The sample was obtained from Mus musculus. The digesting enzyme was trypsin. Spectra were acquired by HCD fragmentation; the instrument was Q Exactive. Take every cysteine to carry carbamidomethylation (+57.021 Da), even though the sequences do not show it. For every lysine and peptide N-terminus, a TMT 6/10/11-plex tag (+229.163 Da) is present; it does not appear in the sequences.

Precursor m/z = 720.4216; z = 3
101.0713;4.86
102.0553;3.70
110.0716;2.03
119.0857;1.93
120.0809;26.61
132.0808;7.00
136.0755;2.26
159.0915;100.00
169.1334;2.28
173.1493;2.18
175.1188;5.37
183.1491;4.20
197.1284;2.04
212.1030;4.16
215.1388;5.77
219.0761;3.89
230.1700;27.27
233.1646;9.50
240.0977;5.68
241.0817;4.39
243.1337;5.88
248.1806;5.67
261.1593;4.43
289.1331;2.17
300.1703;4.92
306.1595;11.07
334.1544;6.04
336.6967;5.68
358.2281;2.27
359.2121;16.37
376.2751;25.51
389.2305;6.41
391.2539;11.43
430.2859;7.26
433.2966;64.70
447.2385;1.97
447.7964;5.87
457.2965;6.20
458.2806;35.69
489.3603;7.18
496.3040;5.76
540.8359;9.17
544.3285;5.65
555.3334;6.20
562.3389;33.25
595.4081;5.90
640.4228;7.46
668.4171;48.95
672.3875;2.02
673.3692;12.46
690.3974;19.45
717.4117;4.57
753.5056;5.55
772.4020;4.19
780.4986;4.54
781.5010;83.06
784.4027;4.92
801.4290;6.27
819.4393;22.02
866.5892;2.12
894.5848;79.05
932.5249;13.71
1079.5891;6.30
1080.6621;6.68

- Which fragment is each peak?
  m/z 376.2751: y1
m/z 433.2966: y2
m/z 562.3389: y3
m/z 690.3974: y4
m/z 819.4393: y5
m/z 932.5249: y6
m/z 1079.5891: y7
m/z 359.2121: b1
m/z 458.2806: b2
m/z 555.3334: b3
m/z 668.4171: b4
m/z 781.5010: b5
m/z 894.5848: b6
m/z 1080.6621: b7
m/z 544.3285: y3-H2O
m/z 672.3875: y4-H2O
m/z 673.3692: y4-NH3
m/z 336.6967: y4-H2O²⁺
m/z 801.4290: y5-H2O
m/z 430.2859: a2
m/z 640.4228: a4
m/z 753.5056: a5
m/z 866.5892: a6
m/z 169.1334: internal VP-CO
m/z 197.1284: internal VP
m/z 215.1388: internal LE-CO
m/z 233.1646: internal FL-CO
m/z 243.1337: internal LE
m/z 261.1593: internal FL
m/z 300.1703: internal IW
m/z 306.1595: internal WF-CO
m/z 334.1544: internal WF
m/z 447.2385: internal IWF
m/z 101.0713: Q immonium
m/z 102.0553: E immonium
m/z 120.0809: F immonium
m/z 159.0915: W immonium
m/z 230.1700: intact tag

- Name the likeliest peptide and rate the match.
  EVPILIWFLEQEGK [99%]

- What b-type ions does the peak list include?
  b1, b2, b3, b4, b5, b6 and b7.

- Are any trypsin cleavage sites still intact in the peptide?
  None present.

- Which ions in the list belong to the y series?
  y1, y2, y3, y4, y5, y6 and y7.

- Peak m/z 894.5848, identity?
  m/z 894.5848 is labelled b6, which refers to the first 6 residues (EVPILI), charge 1+.